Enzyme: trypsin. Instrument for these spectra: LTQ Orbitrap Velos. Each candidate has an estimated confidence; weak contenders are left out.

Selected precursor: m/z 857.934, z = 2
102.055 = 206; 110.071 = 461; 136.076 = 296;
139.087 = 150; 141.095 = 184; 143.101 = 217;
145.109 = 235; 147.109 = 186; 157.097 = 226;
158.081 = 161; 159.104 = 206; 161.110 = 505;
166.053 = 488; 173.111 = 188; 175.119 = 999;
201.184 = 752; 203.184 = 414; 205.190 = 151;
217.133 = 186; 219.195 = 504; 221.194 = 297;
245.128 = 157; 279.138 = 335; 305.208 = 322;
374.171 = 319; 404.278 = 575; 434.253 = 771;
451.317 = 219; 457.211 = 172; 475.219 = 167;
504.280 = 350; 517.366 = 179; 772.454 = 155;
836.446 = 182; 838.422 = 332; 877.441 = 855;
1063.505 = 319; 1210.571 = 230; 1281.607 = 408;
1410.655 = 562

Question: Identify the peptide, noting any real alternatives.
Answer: {"[iTRAQ8plex]-EAFGEPFETVER": 0.99}

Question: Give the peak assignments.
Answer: y1+ at 175.12; y7+ at 877.44; b1+ at 434.25; y11+ at 1281.61; y4+ at 504.28; b5+ at 838.42; int EPF at 374.17; y9+ at 1063.51; y10+ at 1210.57; imm(E) at 102.06; int PFET at 475.22

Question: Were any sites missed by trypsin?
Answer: The peptide contains none.

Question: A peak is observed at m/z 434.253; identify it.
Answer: The ion at m/z 434.253 is b1+, corresponding to the first residue (E), charge 1+.

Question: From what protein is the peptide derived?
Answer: PDEase domain-containing protein (PHATRDRAFT_bd1656, B7S419), residues 271 to 282.